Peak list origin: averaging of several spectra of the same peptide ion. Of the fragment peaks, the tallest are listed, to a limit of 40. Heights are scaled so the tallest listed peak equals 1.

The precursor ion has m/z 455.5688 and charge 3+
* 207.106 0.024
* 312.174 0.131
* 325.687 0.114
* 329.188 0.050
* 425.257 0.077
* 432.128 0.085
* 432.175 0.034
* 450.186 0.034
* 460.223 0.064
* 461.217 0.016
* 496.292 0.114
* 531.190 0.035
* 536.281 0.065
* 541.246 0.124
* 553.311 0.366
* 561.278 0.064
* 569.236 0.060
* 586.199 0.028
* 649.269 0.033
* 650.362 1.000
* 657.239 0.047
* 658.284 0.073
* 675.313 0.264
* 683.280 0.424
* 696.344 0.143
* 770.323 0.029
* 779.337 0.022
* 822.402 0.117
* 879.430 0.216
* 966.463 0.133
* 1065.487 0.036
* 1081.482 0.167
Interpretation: LAVDSGGDPGAIHR
Assignment confidence: firm
Modifications: none
Molecular formula: C57H93N19O20
Monoisotopic mass: 1363.6844 Da
Share of listed intensity explained: 63%
Cleavages seen: 9 of 13
Stretches of unproven order: L1-V3, G7-D8, H13-R14
Fragment ions:
312.174,y2
325.687,y6^2
425.257,y3
496.292,y4
536.281,y5-17
541.246,y11^2
553.311,y5
650.362,y6
822.402,y8
879.430,y9
966.463,y10
1081.482,y11

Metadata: Sample species: Zea mays. The fragments were produced by CID.